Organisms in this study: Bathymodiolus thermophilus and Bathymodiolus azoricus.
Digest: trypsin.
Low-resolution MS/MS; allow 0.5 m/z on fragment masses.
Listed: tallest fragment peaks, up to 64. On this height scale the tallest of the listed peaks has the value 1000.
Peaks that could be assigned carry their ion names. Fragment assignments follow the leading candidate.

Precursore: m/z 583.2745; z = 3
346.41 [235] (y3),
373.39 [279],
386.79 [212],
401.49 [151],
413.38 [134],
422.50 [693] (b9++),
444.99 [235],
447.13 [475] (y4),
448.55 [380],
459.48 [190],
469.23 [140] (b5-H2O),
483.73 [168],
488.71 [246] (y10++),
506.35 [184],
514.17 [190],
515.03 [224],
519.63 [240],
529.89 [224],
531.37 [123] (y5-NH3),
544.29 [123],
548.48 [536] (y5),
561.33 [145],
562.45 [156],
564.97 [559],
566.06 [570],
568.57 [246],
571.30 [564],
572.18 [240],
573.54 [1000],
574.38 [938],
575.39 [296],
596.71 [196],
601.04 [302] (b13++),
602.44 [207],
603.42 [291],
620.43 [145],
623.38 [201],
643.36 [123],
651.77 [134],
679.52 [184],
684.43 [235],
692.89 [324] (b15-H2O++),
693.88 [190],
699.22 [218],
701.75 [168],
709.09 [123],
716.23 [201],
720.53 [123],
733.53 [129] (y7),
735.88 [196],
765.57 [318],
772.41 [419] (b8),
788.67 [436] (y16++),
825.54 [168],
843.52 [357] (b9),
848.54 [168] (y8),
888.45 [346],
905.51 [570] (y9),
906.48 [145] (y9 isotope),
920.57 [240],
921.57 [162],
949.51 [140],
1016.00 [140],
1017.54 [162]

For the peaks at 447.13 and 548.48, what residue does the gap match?
Observed 101.35, residue mass 101.05, matched to threonine (T).

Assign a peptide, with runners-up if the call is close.
TAQDAVDAAGDNATTAQK
Confidence in the match: secure, 99%
Alternatives: none in contention

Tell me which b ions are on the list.
b8, b9 and b13.